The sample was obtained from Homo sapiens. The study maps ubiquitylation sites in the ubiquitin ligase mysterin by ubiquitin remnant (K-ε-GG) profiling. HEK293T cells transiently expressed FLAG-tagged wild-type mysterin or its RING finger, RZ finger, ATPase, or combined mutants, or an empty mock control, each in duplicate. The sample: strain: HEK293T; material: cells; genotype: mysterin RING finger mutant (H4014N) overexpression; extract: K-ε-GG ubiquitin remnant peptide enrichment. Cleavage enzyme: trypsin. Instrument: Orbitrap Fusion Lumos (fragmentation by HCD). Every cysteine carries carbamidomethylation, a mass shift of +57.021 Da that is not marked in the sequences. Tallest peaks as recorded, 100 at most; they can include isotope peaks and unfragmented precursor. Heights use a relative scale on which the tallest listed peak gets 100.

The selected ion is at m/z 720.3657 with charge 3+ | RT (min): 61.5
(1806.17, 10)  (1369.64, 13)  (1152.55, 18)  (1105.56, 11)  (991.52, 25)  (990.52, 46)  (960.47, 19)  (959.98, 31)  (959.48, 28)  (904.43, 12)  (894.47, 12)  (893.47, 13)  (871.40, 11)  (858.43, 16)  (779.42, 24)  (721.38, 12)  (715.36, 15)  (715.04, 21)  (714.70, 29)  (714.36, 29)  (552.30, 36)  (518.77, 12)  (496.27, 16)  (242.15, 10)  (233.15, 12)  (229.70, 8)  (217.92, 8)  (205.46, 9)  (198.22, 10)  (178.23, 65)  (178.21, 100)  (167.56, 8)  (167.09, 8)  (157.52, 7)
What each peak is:
ion	m/z
y4	552.30
y6 +NL	779.42
y7 +N	893.47
y8 +P	990.52
y9 +D	1105.56
y15++	959.48
b2 +QL	242.15
b8-H2O++	518.77
b9-NH3	1152.55
parent-H2O+++	714.36
parent-H2O+++ 13C	714.70
parent-H2O+++ 13C2	715.04
y7 13C	894.47
y8 13C	991.52
Assignment: QLAQYHAK[GG]DPNNLFMVR, probability 0.90
Calculated monoisotopic mass: 2158.0742 Da; Precursor mass error: +0.5 ppm; Share of listed intensity explained: 44%; Cleavages seen: 6 of 16; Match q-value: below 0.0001; Protein's organism: Homo sapiens; Measured neutral mass: 2158.075 Da